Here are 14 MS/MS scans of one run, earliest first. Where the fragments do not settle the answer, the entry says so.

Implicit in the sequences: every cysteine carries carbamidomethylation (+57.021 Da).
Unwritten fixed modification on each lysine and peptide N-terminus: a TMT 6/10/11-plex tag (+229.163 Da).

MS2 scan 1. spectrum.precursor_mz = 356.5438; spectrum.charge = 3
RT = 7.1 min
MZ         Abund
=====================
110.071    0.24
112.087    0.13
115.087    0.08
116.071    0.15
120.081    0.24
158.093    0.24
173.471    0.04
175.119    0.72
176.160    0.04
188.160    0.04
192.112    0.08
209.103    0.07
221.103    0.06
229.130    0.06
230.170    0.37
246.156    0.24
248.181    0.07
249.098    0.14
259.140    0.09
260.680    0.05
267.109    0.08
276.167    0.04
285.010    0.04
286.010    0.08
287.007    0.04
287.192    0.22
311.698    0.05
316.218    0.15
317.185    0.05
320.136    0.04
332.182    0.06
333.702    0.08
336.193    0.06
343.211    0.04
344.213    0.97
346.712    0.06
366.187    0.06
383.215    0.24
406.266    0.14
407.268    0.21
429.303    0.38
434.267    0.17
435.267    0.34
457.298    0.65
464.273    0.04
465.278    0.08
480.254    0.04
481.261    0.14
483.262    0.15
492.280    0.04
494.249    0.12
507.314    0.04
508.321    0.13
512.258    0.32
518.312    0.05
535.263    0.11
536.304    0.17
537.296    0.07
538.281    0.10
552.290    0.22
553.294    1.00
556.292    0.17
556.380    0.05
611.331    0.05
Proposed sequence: NLVEHAR
Probability correct: 95%
PTMs: only the fixed ones | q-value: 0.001 | Source protein: CREG-like beta-barrel domain-containing protein (CHLRE_12g520200v5, A8J605) | Neutral mass: 1066.610 Da
Peak labels:
175.12: y1
246.16: y2
383.22: y3
192.11: y3^2
512.26: y4
611.33: y5
344.21: b1
457.30: b2
158.09: y1-NH3
229.13: y2-NH3
366.19: y3-NH3
494.25: y4-H2O
316.22: a1
429.30: a2
209.10: internal HA
249.10: internal EH-H2O
267.11: internal EH
110.07: Imm-H
112.09: Imm-R-NH3
230.17: intact tag

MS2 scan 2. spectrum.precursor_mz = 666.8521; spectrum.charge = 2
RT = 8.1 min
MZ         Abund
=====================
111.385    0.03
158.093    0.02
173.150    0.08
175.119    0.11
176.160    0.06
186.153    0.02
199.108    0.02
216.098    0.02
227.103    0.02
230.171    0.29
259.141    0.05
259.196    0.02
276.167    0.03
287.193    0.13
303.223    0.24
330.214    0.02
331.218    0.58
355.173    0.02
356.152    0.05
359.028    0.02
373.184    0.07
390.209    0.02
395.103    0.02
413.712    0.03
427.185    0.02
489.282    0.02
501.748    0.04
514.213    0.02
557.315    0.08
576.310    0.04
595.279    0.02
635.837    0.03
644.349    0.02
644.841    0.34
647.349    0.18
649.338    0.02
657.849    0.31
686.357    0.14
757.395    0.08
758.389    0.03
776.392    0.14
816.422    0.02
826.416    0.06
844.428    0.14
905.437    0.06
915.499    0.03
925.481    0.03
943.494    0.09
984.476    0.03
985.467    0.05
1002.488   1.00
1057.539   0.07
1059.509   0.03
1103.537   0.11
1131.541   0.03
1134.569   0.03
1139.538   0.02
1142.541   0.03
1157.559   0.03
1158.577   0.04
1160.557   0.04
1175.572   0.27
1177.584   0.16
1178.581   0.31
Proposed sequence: TPEEASVNTR
Probability correct: 99%
PTMs: only the fixed ones | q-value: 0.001 | Source protein: Peptidase M11 gametolysin domain-containing protein (CHLRE_03g144564v5, A8J363) | Neutral mass: 1331.690 Da
Peak labels:
175.12: y1
276.17: y2
390.21: y3
489.28: y4
576.31: y5
647.35: y6
776.39: y7
905.44: y8
1002.49: y9
501.75: y9^2
331.22: b1
557.32: b3
686.36: b4
757.40: b5
844.43: b6
943.49: b7
1057.54: b8
1158.58: b9
158.09: y1-NH3
259.14: y2-NH3
373.18: y3-NH3
984.48: y9-H2O
985.47: y9-NH3
826.42: b6-H2O
925.48: b7-H2O
303.22: a1
915.50: a7
657.85: prec-H2O^2
199.11: internal PE-CO
216.10: internal NT
227.10: internal PE
427.19: internal PEEA
514.21: internal PEEAS
230.17: intact tag

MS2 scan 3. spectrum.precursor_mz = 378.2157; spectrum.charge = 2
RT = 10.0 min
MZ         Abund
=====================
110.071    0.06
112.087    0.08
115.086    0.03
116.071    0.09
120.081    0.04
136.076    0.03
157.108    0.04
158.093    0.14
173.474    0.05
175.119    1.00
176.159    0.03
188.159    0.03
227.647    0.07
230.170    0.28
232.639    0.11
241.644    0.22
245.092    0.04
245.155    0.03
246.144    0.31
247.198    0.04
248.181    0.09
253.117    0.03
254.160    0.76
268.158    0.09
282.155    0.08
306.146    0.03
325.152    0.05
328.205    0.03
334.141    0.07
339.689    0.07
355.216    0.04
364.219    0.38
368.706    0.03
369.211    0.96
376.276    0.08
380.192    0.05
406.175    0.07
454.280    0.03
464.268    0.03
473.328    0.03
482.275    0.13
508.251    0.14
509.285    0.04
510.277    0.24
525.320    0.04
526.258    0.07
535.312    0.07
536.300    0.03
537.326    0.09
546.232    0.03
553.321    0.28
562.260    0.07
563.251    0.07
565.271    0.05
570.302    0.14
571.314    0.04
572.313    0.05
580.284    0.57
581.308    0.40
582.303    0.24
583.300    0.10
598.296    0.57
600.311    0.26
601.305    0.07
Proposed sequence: no peptide assigned
Neutral mass: 754.417 Da

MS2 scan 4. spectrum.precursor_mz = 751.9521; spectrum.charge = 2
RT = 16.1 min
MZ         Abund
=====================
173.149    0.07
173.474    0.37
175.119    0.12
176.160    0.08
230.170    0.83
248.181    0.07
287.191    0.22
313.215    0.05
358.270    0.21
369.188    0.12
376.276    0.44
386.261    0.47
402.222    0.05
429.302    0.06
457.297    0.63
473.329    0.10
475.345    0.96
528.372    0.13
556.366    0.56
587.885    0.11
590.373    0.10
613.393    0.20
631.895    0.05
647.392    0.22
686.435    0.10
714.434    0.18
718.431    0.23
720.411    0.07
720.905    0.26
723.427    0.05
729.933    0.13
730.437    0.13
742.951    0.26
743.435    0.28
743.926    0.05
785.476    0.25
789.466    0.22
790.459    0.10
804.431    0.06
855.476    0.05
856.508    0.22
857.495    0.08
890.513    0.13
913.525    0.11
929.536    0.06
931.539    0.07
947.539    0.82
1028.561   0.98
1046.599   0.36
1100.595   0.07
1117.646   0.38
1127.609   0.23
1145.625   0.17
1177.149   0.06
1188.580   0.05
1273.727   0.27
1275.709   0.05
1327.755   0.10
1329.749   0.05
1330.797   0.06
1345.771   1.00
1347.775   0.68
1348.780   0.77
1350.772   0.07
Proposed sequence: GVAVGTAAGDVK
Probability correct: 99%
PTMs: only the fixed ones | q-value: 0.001 | Source protein: Small-subunit processome Utp12 domain-containing protein (CHLRE_12g538500v5, A0A2K3D5C1) | Neutral mass: 1501.890 Da
Peak labels:
376.28: y1
475.35: y2
590.37: y3
647.39: y4
718.43: y5
789.47: y6
890.51: y7
947.54: y8
1046.60: y9
1117.65: y10
287.19: b1
386.26: b2
457.30: b3
556.37: b4
613.39: b5
714.43: b6
785.48: b7
856.51: b8
913.53: b9
1028.56: b10
929.54: y8-H2O
358.27: a2
429.30: a3
528.37: a4
686.44: a6
742.95: prec-H2O^2
743.44: prec-NH3^2
230.17: intact tag

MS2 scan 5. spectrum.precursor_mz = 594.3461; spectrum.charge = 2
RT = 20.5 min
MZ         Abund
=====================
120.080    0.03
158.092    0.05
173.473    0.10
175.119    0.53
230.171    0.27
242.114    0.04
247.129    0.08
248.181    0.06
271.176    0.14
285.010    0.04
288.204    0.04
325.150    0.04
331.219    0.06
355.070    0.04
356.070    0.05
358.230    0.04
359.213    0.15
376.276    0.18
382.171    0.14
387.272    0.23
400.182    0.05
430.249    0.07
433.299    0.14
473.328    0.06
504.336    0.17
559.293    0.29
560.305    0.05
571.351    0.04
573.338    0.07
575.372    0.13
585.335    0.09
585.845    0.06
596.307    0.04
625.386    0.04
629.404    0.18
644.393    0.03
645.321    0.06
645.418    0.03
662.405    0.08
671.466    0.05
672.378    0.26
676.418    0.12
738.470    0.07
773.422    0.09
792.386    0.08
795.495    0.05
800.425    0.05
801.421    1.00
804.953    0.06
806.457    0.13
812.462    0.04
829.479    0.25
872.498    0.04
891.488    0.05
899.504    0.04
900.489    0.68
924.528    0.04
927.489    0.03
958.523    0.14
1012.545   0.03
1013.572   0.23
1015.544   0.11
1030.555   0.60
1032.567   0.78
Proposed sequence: EAELEVLR
Probability correct: 95%
PTMs: only the fixed ones | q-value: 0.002 | Neutral mass: 1186.678 Da
Peak labels:
175.12: y1
288.20: y2
387.27: y3
629.40: y5
829.48: y7
359.21: b1
430.25: b2
559.29: b3
672.38: b4
801.42: b5
900.49: b6
1013.57: b7
158.09: y1-NH3
271.18: y2-NH3
331.22: a1
773.42: a5
872.50: a6
585.34: prec-H2O^2
230.17: intact tag

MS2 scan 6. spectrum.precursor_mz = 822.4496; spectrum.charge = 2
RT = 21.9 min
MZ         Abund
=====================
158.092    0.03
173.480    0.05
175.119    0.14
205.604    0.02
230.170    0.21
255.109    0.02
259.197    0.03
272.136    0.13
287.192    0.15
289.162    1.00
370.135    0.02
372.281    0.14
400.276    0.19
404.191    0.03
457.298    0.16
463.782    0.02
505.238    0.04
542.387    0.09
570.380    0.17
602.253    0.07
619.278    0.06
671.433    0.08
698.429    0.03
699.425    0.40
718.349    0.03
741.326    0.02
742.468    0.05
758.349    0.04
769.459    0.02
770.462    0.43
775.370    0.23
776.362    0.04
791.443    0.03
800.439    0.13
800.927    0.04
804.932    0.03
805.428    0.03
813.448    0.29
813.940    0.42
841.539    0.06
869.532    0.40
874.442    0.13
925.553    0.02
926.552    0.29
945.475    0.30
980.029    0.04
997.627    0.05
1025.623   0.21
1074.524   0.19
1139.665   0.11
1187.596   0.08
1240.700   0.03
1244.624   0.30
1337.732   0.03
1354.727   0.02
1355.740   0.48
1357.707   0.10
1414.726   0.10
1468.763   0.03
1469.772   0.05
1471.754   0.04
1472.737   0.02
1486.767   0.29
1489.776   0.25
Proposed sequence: GLGLEAVGVNTDNR
Probability correct: 99%
PTMs: only the fixed ones | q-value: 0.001 | Source protein: Dihydrolipoyl dehydrogenase (CHLRE_18g749847v5, A8J1T4) | Neutral mass: 1642.885 Da
Peak labels:
175.12: y1
289.16: y2
404.19: y3
505.24: y4
619.28: y5
718.35: y6
775.37: y7
874.44: y8
945.48: y9
1074.52: y10
1187.60: y11
1244.62: y12
1357.71: y13
287.19: b1
400.28: b2
457.30: b3
570.38: b4
699.43: b5
770.46: b6
869.53: b7
926.55: b8
1025.62: b9
1139.67: b10
1355.74: b12
1469.77: b13
158.09: y1-NH3
272.14: y2-NH3
602.25: y5-NH3
758.35: y7-NH3
1337.73: b12-H2O
259.20: a1
372.28: a2
542.39: a4
671.43: a5
742.47: a6
841.54: a7
997.63: a9
813.45: prec-H2O^2
813.94: prec-NH3^2
230.17: intact tag

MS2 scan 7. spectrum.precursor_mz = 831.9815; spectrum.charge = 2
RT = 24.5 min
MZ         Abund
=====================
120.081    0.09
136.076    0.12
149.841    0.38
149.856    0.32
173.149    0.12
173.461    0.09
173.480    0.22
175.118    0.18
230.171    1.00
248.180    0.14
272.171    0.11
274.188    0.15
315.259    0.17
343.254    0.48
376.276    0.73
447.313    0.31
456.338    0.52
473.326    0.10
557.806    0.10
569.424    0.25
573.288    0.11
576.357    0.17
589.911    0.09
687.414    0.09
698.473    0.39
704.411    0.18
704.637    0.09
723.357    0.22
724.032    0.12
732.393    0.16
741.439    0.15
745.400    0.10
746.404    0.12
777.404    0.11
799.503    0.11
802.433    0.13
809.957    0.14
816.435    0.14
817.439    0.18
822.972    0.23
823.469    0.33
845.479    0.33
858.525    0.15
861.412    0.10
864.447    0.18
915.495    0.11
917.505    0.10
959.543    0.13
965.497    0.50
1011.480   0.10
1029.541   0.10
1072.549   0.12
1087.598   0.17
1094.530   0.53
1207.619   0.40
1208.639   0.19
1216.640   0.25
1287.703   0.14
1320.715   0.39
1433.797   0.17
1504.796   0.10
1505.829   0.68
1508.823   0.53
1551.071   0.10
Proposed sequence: LLLETCQEAK
Probability correct: 99%
PTMs: only the fixed ones | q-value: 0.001 | Source protein: Uncharacterized protein (CHLRE_16g676450v5, A0A2K3CVD1) | Neutral mass: 1661.948 Da
Peak labels:
376.28: y1
447.31: y2
576.36: y3
704.41: y4
864.45: y5
965.50: y6
1094.53: y7
1207.62: y8
1320.72: y9
343.25: b1
456.34: b2
569.42: b3
698.47: b4
799.50: b5
959.54: b6
1087.60: b7
1216.64: b8
1287.70: b9
315.26: a1
822.97: prec-H2O^2
823.47: prec-NH3^2
230.17: intact tag

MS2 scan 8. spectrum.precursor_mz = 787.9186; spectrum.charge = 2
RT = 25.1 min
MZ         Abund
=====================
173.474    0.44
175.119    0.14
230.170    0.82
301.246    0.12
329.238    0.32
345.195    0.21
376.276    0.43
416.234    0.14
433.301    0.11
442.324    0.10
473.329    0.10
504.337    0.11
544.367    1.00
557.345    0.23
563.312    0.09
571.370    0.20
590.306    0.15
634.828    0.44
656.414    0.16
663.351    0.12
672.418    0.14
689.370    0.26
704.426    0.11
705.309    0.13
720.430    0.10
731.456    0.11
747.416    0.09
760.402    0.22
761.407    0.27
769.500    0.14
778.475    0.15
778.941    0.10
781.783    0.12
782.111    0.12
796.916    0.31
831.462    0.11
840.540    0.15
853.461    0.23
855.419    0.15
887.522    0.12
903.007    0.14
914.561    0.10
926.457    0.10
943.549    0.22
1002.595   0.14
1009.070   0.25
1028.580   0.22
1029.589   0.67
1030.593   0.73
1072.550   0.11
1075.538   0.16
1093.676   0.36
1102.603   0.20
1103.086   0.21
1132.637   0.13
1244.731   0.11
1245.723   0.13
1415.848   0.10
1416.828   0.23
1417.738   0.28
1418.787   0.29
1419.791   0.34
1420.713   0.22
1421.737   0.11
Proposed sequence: GEFYEALCK
Probability correct: 90%
PTMs: only the fixed ones | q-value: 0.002 | Source protein: NADH:ubiquinone reductase (non-electrogenic) (CHLRE_19g750547v5, A0A2K3CNE3) | Neutral mass: 1573.823 Da
Peak labels:
376.28: y1
720.43: y4
416.23: b2
563.31: b3
855.42: b5
926.46: b6
831.46: y5-H2O
230.17: intact tag

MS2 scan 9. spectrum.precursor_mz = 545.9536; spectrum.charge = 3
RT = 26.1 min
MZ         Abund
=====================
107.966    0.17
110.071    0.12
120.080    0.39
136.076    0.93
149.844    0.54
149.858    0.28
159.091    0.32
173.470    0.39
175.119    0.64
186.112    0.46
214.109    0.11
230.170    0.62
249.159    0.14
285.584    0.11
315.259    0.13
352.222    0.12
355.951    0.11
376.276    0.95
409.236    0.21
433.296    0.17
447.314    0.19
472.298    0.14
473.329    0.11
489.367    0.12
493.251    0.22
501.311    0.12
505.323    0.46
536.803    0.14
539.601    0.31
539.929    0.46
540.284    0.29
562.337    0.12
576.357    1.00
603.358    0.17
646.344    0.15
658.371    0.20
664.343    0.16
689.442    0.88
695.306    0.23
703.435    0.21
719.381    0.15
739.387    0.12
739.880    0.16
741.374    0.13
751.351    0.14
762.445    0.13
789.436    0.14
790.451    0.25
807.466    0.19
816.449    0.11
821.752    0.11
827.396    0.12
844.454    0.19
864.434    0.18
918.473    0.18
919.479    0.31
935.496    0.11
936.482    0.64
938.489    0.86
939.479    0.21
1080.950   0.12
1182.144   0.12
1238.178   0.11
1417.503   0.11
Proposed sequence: unidentified
Neutral mass: 1634.839 Da

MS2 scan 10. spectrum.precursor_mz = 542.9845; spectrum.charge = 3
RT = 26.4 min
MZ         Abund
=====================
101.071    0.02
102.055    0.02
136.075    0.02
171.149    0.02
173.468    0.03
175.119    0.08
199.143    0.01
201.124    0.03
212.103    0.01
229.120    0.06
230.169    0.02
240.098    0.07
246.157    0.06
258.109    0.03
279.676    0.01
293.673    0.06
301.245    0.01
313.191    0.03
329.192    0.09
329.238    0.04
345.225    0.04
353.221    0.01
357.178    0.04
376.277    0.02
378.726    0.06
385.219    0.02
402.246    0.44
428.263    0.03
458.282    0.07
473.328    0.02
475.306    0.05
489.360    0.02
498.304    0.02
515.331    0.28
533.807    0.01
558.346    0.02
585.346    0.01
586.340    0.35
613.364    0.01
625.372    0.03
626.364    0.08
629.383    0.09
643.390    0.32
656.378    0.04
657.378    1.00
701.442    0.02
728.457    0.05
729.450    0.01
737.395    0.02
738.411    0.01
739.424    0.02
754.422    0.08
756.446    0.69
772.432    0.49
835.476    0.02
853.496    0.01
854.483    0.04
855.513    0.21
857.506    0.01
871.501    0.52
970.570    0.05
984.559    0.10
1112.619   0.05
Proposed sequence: VEQAVVEQLGVAR
Probability correct: 99%
PTMs: only the fixed ones | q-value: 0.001 | Neutral mass: 1625.932 Da
Peak labels:
175.12: y1
246.16: y2
345.23: y3
402.25: y4
515.33: y5
643.39: y6
772.43: y7
871.50: y8
970.57: y9
329.24: b1
458.28: b2
586.34: b3
657.38: b4
756.45: b5
855.51: b6
984.56: b7
1112.62: b8
385.22: y4-NH3
498.30: y5-NH3
626.36: y6-NH3
754.42: y7-H2O
853.50: y8-H2O
739.42: b5-NH3
301.25: a1
558.35: a3
629.38: a4
728.46: a5
171.15: internal VV-CO
199.14: internal VV
201.12: internal VE-CO
229.12: internal VE
240.10: internal EQ-H2O
258.11: internal EQ
357.18: internal VEQ
101.07: Imm-Q
102.06: Imm-E
230.17: intact tag

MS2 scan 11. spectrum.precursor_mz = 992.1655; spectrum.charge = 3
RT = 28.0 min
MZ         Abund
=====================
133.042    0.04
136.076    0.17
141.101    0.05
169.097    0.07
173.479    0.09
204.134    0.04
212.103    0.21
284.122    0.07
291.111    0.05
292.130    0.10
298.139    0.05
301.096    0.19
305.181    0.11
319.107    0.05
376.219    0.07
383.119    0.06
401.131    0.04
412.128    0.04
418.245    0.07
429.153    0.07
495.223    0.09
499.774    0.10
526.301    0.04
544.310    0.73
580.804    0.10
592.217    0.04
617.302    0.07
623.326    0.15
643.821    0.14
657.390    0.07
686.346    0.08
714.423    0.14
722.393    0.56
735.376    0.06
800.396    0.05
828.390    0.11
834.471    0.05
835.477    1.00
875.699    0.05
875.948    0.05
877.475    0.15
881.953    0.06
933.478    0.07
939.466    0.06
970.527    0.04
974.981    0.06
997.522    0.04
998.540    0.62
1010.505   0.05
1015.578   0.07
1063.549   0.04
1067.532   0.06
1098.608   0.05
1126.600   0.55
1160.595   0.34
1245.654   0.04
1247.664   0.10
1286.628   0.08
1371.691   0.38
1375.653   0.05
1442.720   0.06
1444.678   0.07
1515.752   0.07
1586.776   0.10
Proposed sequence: no peptide assigned
Neutral mass: 2973.475 Da

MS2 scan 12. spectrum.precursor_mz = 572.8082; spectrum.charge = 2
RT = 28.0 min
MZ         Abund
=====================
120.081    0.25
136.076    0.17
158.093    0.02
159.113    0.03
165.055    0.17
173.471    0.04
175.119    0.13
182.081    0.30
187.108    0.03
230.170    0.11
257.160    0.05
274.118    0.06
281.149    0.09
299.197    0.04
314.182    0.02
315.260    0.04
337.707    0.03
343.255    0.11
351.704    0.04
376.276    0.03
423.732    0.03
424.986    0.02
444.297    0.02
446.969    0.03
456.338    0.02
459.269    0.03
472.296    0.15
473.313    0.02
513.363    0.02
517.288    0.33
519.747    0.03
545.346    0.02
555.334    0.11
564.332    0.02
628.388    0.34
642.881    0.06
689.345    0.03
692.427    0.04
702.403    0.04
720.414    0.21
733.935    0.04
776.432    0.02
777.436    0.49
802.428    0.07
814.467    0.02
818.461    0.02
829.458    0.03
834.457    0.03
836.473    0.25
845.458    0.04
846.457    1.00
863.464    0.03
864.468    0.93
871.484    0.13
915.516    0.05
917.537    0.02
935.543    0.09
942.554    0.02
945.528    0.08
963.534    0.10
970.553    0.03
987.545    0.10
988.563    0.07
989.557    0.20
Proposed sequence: no reliable match
Neutral mass: 1143.602 Da

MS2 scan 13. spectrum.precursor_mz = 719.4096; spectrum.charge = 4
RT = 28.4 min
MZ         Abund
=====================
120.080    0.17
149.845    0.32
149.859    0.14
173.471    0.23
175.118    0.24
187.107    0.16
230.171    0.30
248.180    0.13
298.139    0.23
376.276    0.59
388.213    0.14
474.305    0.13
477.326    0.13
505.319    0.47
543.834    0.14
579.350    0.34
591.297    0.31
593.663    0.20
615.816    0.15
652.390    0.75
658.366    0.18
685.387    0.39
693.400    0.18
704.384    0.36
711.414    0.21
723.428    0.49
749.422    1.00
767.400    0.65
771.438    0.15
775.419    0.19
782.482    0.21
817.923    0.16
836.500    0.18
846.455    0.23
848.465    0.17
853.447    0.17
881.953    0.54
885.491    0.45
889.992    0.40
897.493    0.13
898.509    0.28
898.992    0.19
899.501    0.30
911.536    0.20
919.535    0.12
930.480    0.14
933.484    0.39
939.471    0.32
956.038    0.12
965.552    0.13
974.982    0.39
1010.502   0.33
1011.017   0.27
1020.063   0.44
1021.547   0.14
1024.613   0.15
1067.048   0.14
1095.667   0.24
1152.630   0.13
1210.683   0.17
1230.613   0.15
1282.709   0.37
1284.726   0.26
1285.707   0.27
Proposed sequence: SVSPEKAPDQPTTIEIAFEK
Probability correct: 99%
PTMs: only the fixed ones | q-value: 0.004 | Source protein: argininosuccinate synthase (CHLRE_09g416050v5, A8J506) | Neutral mass: 2873.609 Da
Peak labels:
376.28: y1
505.32: y2
652.39: y3
723.43: y4
836.50: y5
965.55: y6
543.83: b6^2
579.35: b7^2
685.39: b9^2
749.42: b10^2
848.47: b12^2
898.99: b13^2
1020.06: b15^2
889.99: b13-H2O^2
120.08: Imm-F
230.17: intact tag
899.50: b13^2 M+1

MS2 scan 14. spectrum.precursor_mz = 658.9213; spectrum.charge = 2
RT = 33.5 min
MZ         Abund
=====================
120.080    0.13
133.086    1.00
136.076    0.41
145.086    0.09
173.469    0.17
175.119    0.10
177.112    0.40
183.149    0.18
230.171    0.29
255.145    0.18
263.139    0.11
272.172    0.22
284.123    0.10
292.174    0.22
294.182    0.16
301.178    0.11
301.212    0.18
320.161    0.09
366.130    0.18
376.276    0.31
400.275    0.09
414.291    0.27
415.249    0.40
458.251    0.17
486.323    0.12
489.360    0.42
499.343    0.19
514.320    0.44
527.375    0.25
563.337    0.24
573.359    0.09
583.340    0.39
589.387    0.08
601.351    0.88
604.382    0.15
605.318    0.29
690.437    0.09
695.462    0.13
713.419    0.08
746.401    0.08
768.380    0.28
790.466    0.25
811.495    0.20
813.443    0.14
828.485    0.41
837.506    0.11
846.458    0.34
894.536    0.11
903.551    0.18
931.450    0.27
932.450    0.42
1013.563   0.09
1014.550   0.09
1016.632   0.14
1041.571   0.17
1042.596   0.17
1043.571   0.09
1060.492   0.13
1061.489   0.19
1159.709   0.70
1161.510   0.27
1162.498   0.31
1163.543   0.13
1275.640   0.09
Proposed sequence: ALLWDLK
Probability correct: 99%
PTMs: only the fixed ones | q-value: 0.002 | Source protein: Hydroxyproline-rich glycoprotein (CHLRE_02g089500v5, A0A2K3E166) | Neutral mass: 1315.828 Da
Peak labels:
376.28: y1
489.36: y2
604.38: y3
790.47: y4
903.55: y5
1016.63: y6
414.29: b2
527.38: b3
828.49: b5
230.17: intact tag

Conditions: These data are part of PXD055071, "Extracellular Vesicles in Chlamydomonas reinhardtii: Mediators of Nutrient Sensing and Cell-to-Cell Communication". Organism(s): Chlamydomonas reinhardtii. Peptides were produced with trypsin as the protease. The mass spectrometer used was Orbitrap Fusion, with HCD as the fragmentation method.